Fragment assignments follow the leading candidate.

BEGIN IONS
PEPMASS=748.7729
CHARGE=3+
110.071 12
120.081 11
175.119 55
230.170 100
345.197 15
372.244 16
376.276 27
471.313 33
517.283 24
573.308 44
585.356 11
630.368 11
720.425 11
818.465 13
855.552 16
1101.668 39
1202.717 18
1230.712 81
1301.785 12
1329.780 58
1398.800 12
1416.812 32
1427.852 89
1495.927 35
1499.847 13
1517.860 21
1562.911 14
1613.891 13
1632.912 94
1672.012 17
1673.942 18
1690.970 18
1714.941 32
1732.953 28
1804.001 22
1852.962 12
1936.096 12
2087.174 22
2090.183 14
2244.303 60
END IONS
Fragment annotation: 230.170 whole tag, 345.197 b1+, 376.276 y1+, 573.308 b3+, 818.465 b11-H2O++, 1427.852 b9+, 1672.012 y11+, 2244.303 parent+
Candidate peptides:
* [+229.1629]-DLDGLIK[+229.1629]VDPETNK[+229.1629] (prob. 90%)
Share of listed intensity explained: 31% | Backbone bonds with an ion: 4 of 13 | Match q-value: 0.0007 | Taxon: Homo sapiens | Observed mass: 2243.297 Da

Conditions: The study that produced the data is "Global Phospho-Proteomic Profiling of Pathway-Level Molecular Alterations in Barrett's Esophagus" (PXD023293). Sample: Homo sapiens. Conditions of this sample: material: esophageal biopsy; multiplexed: Barrett's esophagus, paired adjacent normal and non-Barrett's control biopsies. The protease here was trypsin. The experiment used Q Exactive HF-X as its mass spectrometer. Charge deconvolution was applied to those fragments whose charge was readable.